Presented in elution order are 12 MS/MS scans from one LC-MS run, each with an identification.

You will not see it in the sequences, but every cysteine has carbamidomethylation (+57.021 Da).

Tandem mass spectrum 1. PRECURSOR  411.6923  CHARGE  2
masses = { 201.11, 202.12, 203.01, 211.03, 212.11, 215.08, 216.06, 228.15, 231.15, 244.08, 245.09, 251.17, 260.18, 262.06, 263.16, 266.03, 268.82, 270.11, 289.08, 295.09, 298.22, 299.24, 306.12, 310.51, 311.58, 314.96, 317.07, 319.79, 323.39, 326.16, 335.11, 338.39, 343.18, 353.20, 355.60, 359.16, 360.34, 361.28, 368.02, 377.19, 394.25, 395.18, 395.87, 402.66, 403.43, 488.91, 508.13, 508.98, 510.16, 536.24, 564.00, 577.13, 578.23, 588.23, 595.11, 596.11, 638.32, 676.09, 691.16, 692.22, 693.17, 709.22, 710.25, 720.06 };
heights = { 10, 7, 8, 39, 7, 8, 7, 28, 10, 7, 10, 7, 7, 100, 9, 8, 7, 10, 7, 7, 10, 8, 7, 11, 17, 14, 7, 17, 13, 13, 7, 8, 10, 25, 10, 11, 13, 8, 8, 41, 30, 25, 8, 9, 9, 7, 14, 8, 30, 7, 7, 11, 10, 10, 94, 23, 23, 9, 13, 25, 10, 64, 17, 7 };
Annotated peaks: y2 = 262.06 | y3 = 377.19 | y4 = 508.13 | y5 = 595.11 | y6 = 709.22 | b2 = 228.15 | b3 = 314.96 | y2-H2O = 244.08 | y2-NH3 = 245.09 | y5-H2O = 577.13 | y6-H2O = 691.16 | y6-NH3 = 692.22 | b2-NH3 = 211.03 | y5(2+) or b3-NH3 = 298.22 | precursor-H2O(2+) = 402.66 | y5 isotope = 596.11 | y6-NH3 isotope = 693.17 | y6 isotope = 710.25
First choice: LNSMDSR
How sure: 0.99
Other possibilities: none found

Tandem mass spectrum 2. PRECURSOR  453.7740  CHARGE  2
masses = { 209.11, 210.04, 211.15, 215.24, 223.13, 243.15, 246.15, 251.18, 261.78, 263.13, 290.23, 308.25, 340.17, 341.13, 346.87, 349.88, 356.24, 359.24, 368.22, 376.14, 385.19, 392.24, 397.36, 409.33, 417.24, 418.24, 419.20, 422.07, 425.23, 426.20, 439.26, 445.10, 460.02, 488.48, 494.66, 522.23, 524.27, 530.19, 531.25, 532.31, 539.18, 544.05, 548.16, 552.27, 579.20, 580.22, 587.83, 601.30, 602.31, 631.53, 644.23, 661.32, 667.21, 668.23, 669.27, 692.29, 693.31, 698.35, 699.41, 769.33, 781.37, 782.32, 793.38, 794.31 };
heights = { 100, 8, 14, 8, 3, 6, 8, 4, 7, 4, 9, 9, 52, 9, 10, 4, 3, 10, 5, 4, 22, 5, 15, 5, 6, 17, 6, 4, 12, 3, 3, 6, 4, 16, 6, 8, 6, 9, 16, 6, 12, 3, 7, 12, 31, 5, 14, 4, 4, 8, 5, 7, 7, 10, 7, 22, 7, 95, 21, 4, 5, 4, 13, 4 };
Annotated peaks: y2 = 246.15 | y3 = 359.24 | y4 = 488.48 | y5 = 601.30 | y6 = 698.35 | y7(2+) = 418.24 | b2 = 209.11 | b5 = 548.16 | b6 = 661.32 | b5-H2O = 530.19 | y6 isotope = 699.41
First choice: AHPLEIVK
How sure: 0.99
Other possibilities: none found

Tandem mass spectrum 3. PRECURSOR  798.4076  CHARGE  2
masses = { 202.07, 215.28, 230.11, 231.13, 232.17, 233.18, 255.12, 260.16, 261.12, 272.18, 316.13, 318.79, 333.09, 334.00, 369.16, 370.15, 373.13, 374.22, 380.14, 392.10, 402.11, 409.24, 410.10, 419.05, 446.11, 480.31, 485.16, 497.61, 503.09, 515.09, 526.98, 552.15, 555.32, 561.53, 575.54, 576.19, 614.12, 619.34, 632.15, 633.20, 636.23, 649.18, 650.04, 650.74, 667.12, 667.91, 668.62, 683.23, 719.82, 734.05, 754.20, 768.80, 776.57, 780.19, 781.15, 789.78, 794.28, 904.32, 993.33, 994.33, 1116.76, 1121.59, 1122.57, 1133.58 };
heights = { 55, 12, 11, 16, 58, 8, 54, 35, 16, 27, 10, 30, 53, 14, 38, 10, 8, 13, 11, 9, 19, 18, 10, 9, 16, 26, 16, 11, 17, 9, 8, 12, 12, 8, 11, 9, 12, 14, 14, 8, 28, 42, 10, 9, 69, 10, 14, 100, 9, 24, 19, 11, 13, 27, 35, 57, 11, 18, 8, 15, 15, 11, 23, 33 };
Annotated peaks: y3 = 409.24 | y4 = 480.31 | y5 = 636.23 | b2 = 202.07 | b3 = 333.09 | b4 = 446.11 | y5-NH3 = 619.34 | y10-NH3 = 1133.58 | b3-NH3 = 316.13 | precursor-H2O(2+) = 789.78
First choice: SNMITQGIDRAPHR
How sure: 0.90
Other possibilities: none found

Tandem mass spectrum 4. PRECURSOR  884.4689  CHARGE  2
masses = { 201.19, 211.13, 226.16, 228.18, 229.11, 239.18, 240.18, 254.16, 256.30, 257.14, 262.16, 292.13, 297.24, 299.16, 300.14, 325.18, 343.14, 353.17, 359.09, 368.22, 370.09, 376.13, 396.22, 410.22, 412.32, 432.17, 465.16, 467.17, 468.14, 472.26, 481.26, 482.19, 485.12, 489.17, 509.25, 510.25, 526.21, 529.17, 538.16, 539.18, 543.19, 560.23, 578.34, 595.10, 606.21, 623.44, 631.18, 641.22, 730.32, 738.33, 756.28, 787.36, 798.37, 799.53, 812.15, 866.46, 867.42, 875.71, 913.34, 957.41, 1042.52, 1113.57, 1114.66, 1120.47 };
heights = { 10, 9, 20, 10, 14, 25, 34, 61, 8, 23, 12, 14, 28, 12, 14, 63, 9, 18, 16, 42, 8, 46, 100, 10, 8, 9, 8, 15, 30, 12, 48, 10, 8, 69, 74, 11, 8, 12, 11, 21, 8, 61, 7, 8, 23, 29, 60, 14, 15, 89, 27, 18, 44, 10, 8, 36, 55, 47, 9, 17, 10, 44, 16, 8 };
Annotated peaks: y4 = 432.17 | y5 = 529.17 | y7 = 798.37 | y8 = 913.34 | y9 = 1042.52 | y10 = 1113.57 | b2 = 257.14 | b3 = 370.09 | b4 = 485.12 | y2-H2O = 228.18 | y3-H2O = 299.16 | y3-NH3 = 300.14 | b2-H2O = 239.18 | b2-NH3 = 240.18 | b3-NH3 = 353.17 | b4-H2O = 467.17 | b4-NH3 = 468.14 | b5-H2O = 538.16 | b5-NH3 = 539.18 | a2 or y2-NH3 = 229.11 | precursor-H2O(2+) = 875.71 | y7 isotope = 799.53 | y10 isotope = 1114.66
First choice: QQIDAVAEDLRPDAVK
How sure: 0.99
Other possibilities: none found

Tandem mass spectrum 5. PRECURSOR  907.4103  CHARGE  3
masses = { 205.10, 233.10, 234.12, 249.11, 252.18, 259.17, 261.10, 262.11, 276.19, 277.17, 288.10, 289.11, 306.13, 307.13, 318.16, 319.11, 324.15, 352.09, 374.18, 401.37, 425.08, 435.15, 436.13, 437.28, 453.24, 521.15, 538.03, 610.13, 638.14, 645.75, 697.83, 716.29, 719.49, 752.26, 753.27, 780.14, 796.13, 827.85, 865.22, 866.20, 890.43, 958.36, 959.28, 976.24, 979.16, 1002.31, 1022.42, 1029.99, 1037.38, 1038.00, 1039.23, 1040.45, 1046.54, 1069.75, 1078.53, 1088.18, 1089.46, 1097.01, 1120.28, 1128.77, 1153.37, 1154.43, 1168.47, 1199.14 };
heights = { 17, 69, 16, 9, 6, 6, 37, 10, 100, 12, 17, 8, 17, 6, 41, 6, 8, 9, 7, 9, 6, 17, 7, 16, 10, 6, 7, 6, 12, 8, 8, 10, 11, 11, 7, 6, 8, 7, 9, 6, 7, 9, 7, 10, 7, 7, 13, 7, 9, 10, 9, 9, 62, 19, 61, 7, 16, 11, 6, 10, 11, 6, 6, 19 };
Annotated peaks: y2 = 276.19 | y9 = 1022.42 | y10 = 1153.37 | y11(2+) = 645.75 | y14(2+) = 827.85 | y17(2+) = 979.16 | y20(2+) = 1128.77 | b2 = 261.10 | b3 = 318.16 | b13(2+) = 716.29 | y2-NH3 = 259.17 | y3-NH3 = 374.18 | y4-NH3 = 521.15 | y8-H2O = 890.43 | a2 = 233.10 | a4 = 437.28 | y10 isotope = 1154.43
First choice: IFGFTPTNGMHNIHMNQGNAM[+15.9949]DTR
How sure: 0.90
Other possibilities: none found

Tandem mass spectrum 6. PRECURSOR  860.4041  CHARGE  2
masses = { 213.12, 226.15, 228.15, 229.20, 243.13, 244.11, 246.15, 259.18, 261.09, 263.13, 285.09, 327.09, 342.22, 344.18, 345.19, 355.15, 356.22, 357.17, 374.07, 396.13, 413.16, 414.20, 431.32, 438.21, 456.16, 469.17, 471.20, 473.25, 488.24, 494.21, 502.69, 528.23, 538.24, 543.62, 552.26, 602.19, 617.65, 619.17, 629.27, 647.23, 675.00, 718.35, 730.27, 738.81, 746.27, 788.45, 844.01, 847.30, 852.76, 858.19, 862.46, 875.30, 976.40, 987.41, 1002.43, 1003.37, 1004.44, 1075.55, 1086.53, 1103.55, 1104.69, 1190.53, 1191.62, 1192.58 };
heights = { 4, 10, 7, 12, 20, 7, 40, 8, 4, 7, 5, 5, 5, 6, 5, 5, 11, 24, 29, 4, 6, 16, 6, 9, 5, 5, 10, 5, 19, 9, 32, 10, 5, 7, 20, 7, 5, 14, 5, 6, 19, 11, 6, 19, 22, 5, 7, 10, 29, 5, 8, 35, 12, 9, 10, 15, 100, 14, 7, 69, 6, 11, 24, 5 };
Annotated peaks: y5 = 629.27 | y8 = 1002.43 | y9 = 1103.55 | y9(2+) = 552.26 | y10 = 1190.53 | y13(2+) = 746.27 | b2 = 229.20 | b3 = 344.18 | b4 = 431.32 | b7 = 718.35 | y9-NH3 = 1086.53 | b3-NH3 = 327.09 | b4-H2O = 413.16 | b4-NH3 = 414.20 | y9 isotope = 1104.69
First choice: NNDSVSTPYIYSGFR
How sure: 0.99
Other possibilities: none found

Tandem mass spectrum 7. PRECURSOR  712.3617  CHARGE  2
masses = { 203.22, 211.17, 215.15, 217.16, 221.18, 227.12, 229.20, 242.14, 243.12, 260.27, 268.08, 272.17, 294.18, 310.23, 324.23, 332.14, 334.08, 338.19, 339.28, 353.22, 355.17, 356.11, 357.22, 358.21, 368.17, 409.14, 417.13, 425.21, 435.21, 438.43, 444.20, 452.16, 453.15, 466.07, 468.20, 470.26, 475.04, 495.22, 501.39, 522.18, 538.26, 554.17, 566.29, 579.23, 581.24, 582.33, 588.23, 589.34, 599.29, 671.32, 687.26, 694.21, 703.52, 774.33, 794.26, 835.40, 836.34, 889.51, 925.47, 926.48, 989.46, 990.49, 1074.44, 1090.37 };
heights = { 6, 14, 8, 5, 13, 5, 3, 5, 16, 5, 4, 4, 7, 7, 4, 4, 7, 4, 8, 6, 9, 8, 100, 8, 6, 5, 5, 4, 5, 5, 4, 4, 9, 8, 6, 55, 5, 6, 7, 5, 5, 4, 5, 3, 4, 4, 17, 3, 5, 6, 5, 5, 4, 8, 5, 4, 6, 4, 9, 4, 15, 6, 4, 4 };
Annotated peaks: y2 = 294.18 | y3 = 409.14 | y4 = 522.18 | y8 = 989.46 | b2 = 221.18 | b3 = 334.08 | b4 = 435.21 | b2-H2O = 203.22 | b4-H2O = 417.13 | y8 isotope = 990.49
First choice: YGLTPEQIIDM[+15.9949]K
How sure: 0.90
Other possibilities: none found

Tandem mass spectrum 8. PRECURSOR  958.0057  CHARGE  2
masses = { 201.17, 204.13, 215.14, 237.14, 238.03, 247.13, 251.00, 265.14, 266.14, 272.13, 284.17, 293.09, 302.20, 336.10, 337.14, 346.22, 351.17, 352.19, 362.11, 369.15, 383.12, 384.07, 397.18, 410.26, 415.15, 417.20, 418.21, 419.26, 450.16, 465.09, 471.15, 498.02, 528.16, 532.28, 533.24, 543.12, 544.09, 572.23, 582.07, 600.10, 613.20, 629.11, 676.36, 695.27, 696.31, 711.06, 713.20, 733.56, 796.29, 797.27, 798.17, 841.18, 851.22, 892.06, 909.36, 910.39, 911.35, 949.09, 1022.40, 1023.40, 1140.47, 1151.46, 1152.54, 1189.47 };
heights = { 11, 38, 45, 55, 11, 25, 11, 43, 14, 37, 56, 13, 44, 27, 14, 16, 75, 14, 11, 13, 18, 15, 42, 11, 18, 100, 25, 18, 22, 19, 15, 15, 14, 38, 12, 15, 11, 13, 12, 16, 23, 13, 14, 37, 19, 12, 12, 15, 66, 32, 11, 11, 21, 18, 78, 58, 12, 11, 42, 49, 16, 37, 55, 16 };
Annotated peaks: y2 = 204.13 | y3 = 351.17 | y4 = 450.16 | y5 = 613.20 | y10 = 1140.47 | y15(2+) = 851.22 | b2 = 215.14 | b3 = 302.20 | b4 = 415.15 | b11 = 1189.47 | b3-H2O = 284.17 | b4-H2O = 397.18 | precursor-H2O(2+) = 949.09 | y3 isotope = 352.19
First choice: TISIMQTNGKDIYVFGK
How sure: 0.99
Other possibilities: none found

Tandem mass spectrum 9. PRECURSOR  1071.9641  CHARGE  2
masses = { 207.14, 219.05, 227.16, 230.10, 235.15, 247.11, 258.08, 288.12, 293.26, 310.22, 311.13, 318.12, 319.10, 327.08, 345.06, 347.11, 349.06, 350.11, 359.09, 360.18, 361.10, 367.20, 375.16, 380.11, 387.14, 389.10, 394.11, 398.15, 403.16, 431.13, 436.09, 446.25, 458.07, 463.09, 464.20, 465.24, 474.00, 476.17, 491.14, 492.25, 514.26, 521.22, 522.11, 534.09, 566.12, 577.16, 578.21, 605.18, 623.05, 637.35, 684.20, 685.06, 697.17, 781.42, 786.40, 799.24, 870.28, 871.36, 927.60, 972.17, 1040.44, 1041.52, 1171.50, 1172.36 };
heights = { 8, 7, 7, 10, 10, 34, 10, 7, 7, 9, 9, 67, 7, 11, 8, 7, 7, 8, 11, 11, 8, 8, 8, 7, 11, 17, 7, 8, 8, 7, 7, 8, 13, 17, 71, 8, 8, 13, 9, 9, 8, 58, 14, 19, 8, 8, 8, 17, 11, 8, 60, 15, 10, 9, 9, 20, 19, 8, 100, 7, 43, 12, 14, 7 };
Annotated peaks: y2 = 310.22 | y3 = 367.20 | y4 = 464.20 | y5 = 521.22 | y6 = 684.20 | y7 = 799.24 | y8 = 870.28 | y9 = 927.60 | y10 = 1040.44 | y11 = 1171.50 | b2 = 247.11 | b3 = 318.12 | b4 = 389.10 | b5 = 476.17 | b6 = 623.05 | b7 = 786.40 | b9 = 972.17 | y3-H2O = 349.06 | y3-NH3 = 350.11 | y4-H2O = 446.25 | b5-H2O = 458.07 | b6-H2O = 605.18 | a2 = 219.05 | y4 isotope = 465.24 | y5 isotope = 522.11 | y6 isotope = 685.06 | y8 isotope = 871.36 | y10 isotope = 1041.52 | y11 isotope = 1172.36
First choice: MDAASFYEGMIGADYGPGYK
How sure: 0.99
Other possibilities: none found

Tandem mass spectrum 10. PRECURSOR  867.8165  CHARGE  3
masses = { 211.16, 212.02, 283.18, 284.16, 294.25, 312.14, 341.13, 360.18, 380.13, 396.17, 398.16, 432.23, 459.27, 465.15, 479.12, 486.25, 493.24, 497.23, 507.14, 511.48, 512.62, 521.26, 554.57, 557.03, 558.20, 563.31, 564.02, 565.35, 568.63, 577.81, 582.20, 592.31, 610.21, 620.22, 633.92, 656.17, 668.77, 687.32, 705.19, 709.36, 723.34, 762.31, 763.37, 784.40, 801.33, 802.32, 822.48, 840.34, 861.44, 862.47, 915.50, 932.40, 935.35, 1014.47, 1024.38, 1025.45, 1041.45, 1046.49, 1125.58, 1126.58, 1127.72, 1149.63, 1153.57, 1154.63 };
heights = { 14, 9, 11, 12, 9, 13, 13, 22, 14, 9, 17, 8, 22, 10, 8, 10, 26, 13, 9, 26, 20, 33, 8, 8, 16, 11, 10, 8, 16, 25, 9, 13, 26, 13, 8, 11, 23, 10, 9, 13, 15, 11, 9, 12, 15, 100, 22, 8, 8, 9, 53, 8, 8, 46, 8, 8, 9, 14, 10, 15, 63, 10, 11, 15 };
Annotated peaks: y7 = 762.31 | y8 = 861.44 | y9 = 1024.38 | y10 = 1125.58 | y10(2+) = 563.31 | y12(2+) = 668.77 | b4 = 507.14 | b9(2+) = 521.26 | b10 = 1153.57 | b11(2+) = 633.92 | y11(2+) or b5 = 620.22
First choice: KLQHIFGDTIIPLTYVNSTAEIK
How sure: 0.90
Other possibilities: none found

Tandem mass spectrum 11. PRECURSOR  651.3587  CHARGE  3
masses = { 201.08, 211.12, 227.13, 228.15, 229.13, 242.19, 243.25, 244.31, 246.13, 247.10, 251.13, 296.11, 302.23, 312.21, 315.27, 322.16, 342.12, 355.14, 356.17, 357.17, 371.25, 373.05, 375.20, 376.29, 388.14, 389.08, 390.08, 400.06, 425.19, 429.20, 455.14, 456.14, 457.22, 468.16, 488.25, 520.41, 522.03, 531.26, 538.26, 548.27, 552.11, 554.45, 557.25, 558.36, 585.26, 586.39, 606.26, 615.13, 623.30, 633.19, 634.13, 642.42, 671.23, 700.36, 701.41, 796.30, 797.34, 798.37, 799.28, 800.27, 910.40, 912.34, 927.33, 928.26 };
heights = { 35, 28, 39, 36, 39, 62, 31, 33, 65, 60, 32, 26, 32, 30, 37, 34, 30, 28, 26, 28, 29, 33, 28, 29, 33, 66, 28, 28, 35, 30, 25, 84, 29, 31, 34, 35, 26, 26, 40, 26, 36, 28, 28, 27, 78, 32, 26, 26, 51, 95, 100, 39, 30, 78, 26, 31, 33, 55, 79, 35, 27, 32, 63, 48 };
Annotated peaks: y5 = 585.26 | y6 = 700.36 | y7 = 799.28 | y8 = 927.33 | b4 = 429.20 | b6 = 557.25 | b8 = 798.37 | b15(2+) = 797.34 | y3-NH3 = 342.12 | y8-NH3 = 910.40 | b3-H2O = 296.11 | y7(2+) or b8(2+) = 400.06 | y4 or b9(2+) = 456.14 | y5 isotope = 586.39 | y6 isotope = 701.41 | y7 isotope = 800.27
First choice: ALEDAGIQIIQVDEPALR picked at isotope +1
How sure: 0.90
Other possibilities: none found

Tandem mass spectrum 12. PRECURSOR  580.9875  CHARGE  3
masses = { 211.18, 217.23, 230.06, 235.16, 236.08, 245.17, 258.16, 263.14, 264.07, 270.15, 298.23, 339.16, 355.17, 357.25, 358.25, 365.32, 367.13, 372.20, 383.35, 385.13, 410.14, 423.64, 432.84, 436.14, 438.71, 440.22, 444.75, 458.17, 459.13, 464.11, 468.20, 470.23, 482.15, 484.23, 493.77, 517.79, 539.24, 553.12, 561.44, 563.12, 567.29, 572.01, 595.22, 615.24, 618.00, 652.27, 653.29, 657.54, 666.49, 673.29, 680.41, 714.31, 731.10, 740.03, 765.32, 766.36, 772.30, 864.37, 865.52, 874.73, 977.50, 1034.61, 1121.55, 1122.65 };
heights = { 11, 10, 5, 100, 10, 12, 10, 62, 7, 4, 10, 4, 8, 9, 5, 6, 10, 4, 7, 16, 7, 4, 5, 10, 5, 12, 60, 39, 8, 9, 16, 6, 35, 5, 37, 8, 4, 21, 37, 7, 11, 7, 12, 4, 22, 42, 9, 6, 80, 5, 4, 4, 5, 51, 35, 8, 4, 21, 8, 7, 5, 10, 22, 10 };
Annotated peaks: y4 = 458.17 | y5 = 595.22 | y5(2+) = 298.23 | y6 = 652.27 | y7 = 765.32 | y8 = 864.37 | y8(2+) = 432.84 | y9 = 977.50 | y10 = 1034.61 | y10(2+) = 517.79 | y11 = 1121.55 | y11(2+) = 561.44 | y12(2+) = 618.00 | y13(2+) = 666.49 | y13(3+) = 444.75 | y14(2+) = 740.03 | y14(3+) = 493.77 | b2 = 263.14 | b3 = 410.14 | y4-H2O = 440.22 | y8-H2O(2+) = 423.64 | a2 = 235.16 | y4 isotope = 459.13 | y6 isotope = 653.29 | y7 isotope = 766.36 | y8 isotope = 865.52 | y11 isotope = 1122.65
First choice: YVFPLSGLVIGHPADR
How sure: 0.99
Other possibilities: none found

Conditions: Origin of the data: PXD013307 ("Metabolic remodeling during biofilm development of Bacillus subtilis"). The biological source of the sample is Bacillus subtilis subsp. subtilis NCIB 3610 = ATCC 6051 = DSM 10. Recorded for this sample: strain: NCIB 3610; material: pellicle biofilm cells; time: 28 h. Digestion enzyme: trypsin. Peptide fragmentation: HCD. Fragments were measured at unit resolution, so match them within 0.5 m/z.